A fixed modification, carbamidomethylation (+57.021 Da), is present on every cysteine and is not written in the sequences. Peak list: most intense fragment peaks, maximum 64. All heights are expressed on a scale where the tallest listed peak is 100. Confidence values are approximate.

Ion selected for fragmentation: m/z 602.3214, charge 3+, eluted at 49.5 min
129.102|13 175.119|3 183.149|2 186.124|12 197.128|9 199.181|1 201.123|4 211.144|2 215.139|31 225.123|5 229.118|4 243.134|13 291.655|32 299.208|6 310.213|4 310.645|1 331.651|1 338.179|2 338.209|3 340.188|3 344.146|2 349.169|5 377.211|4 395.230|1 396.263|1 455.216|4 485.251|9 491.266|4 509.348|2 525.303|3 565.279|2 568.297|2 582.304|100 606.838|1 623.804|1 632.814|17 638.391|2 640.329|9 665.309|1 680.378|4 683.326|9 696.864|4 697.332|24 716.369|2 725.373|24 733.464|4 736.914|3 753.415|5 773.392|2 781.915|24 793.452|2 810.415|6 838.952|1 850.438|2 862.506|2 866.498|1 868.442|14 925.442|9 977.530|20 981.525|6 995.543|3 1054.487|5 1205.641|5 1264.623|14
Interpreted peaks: 175.119 -> y1; 338.179 -> y2; 485.251 -> y3; 582.304 -> y4; 291.655 -> y4(2+); 697.332 -> y5; 349.169 -> y5(2+); 810.415 -> y6; 925.442 -> y7; 1054.487 -> y8; 1264.623 -> y10; 632.814 -> y10(2+); 696.864 -> y11(2+); 725.373 -> y12(2+); 781.915 -> y13(2+); 243.134 -> b2; 638.391 -> b6; 995.543 -> b9; 565.279 -> y4-17; 623.804 -> y10-18(2+); 716.369 -> y12-18(2+); 225.123 -> b2-18; 338.209 -> b3-18; 395.230 -> b4-18; 733.464 -> b7-18; 862.506 -> b8-18; 977.530 -> b9-18; 1205.641 -> b11-18; 215.139 -> a2; 183.149 -> int PL-28; 186.124 -> int GK; 201.123 -> int DL-28; 211.144 -> int PL; 229.118 -> int DL; 299.208 -> int IGK; 340.188 -> int PLE; 344.146 -> int DLD; 396.263 -> int IGKP; 455.216 -> int PLED; 568.297 -> int PLEDL; 683.326 -> int PLEDLD
Matches: {"ELIGKPLEDLDPFYR": 0.99}
Mods: none; Elemental formula: C84H129N19O25; Theoretical neutral mass: 1803.9407 Da

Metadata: Conditions of this sample: run type: standard. Fragmentation method: HCD. Origin: chemical peptide synthesis.